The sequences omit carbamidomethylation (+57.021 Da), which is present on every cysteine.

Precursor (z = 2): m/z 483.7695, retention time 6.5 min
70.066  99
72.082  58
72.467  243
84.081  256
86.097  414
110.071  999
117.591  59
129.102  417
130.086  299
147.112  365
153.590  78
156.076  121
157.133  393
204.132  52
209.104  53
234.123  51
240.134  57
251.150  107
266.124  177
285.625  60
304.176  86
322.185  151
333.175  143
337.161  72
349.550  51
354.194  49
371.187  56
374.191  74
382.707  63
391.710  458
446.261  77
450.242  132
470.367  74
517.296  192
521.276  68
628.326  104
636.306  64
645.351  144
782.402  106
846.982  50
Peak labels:
110.071: immonium H
391.710: y(7)++
129.102: y(1)-H2O
86.097: immonium L/I
157.133: a(2)
147.112: y(1)
130.086: y(1)-NH3
84.081: immonium K-NH3
517.296: y(5)
266.124: internal HQ
322.185: b(3)
645.351: y(6)
333.175: y(3)
450.242: b(4)
251.150: internal LH
782.402: y(7)
628.326: y(6)-NH3
304.176: b(3)-H2O
446.261: y(4)
337.161: internal HQA
521.276: b(5)
382.707: y(7)-H2O++
371.187: internal ALGE
Likeliest peptide: ALHQALGEK, 0.99
Mods: none
Elemental formula: C42H71N13O13
Monoisotopic mass: 965.5294 Da
Explained intensity: 80%
Protein: Imidazoleglycerol-phosphate dehydratase (hisB, A0A0K2G8G2)
Position in protein: 83-91
Observed mass: 965.524 Da
Order not shown by the fragments: A1-L2, G7-E8

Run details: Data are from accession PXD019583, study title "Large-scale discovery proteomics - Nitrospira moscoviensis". The sample was sourced from Nitrospira moscoviensis. Experimental condition: run type: fraction series; strain: M-1; genome: NZ_CP011801.1; material: cells; medium: NOB mineral salts medium with nitrite; setting: membrane bioreactor, steady state; extract: soluble protein fraction, high pH reversed-phase fractionated; fraction: high pH fraction 3. The digestion used trypsin. Run on Q Exactive.